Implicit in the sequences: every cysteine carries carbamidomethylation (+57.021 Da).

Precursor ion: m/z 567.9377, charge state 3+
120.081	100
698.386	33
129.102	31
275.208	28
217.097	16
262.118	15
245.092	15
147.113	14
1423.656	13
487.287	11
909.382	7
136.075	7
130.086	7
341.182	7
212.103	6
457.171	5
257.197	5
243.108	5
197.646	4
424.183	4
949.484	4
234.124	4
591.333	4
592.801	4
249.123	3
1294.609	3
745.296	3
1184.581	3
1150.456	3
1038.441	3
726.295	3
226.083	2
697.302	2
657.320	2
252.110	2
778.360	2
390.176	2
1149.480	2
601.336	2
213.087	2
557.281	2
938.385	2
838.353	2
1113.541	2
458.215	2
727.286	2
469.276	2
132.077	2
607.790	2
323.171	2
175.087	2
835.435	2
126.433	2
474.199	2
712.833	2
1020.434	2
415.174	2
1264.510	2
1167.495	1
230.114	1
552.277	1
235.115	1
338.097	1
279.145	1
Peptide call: FNQEAYNHPNPDKK - secure, 99%
Mods: none
Chemical formula: C75H108N22O24
Calculated mass: 1700.7907 Da
Precursor error: +0.3 ppm
Intensity explained: 76%
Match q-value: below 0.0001
Species: Sordaria macrospora
Observed mass: 1700.791 Da
Residues the ladder does not order: F1-N2, E4-Y6, P11-D12
Interpreted peaks:
120.081: immonium F
129.102: y(1)-H2O+
130.086: y(1)-NH3+
136.075: immonium Y
147.113: y(1)+
212.103: internal-PN
213.087: internal-PD
234.124: a(2)+
243.108: internal-NQ
245.092: b(2)-NH3+
252.110: internal-NH
257.197: y(2)-H2O+
262.118: b(2)+
275.208: y(2)+
341.182: y(6)-NH3++
390.176: b(3)+
415.174: internal-YNH
424.183: internal-PNPD
469.276: y(4)-H2O+
487.287: y(4)+
552.277: internal-PNPDK
601.336: y(5)+
698.386: y(6)+
778.360: b(13)++
835.435: y(7)+
949.484: y(8)+
1294.609: y(11)-H2O+
1423.656: y(12)-NH3+

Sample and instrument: In terms of species, the sample is from Sordaria macrospora. Recorded for this sample: strain: R19027 (wild type); genotype: wild type; genome: PRJNA391581; material: mycelium; time: 7 days; medium: BMM liquid medium; method: trypsin digestion, pH 8. The peptides come from proteins digested with trypsin.